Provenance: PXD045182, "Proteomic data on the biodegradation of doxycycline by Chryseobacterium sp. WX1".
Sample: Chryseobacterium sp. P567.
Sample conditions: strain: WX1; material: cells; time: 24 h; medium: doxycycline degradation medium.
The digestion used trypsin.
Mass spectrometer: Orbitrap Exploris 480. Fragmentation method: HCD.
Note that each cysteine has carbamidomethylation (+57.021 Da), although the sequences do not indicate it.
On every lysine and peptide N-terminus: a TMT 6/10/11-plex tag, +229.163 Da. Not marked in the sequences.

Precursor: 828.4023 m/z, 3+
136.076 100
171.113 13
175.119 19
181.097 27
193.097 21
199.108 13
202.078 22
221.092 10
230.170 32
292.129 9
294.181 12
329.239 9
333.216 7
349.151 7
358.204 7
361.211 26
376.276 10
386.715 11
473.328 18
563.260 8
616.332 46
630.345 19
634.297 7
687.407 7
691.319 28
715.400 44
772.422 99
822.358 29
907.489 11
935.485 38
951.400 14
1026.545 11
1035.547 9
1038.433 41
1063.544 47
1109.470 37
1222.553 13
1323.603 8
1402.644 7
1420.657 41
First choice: MPSAVGYQPTLASEMGAMQER - 0.99
Mods: only the fixed ones
Monoisotopic mass: 2482.1857 Da
Precursor error: -0.3 ppm
Share of listed intensity explained: 87%
Backbone bonds with an ion: 16 of 20
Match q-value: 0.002
Precursor neutral mass: 2482.185 Da
Order not shown by the fragments: P2-A4, M18-E20
Explained peaks: [(136.076, "imm(Y)"), (171.113, "int AV"), (175.119, "y1"), (181.097, "int PT-H2O"), (193.097, "int GY-CO"), (199.108, "int PT"), (221.092, "int GY"), (230.170, "cleaved tag"), (292.129, "int YQ"), (333.216, "a1"), (349.151, "int GYQ"), (361.211, "b1"), (563.260, "y4"), (616.332, "b4"), (634.297, "y5"), (687.407, "a5"), (691.319, "y6"), (715.400, "b5"), (772.422, "b6"), (822.358, "y7"), (907.489, "a7"), (935.485, "b7"), (951.400, "y8"), (1035.547, "a8"), (1038.433, "y9"), (1063.544, "b8"), (1109.470, "y10"), (1222.553, "y11"), (1323.603, "y12"), (1402.644, "y13-H2O"), (1420.657, "y13")]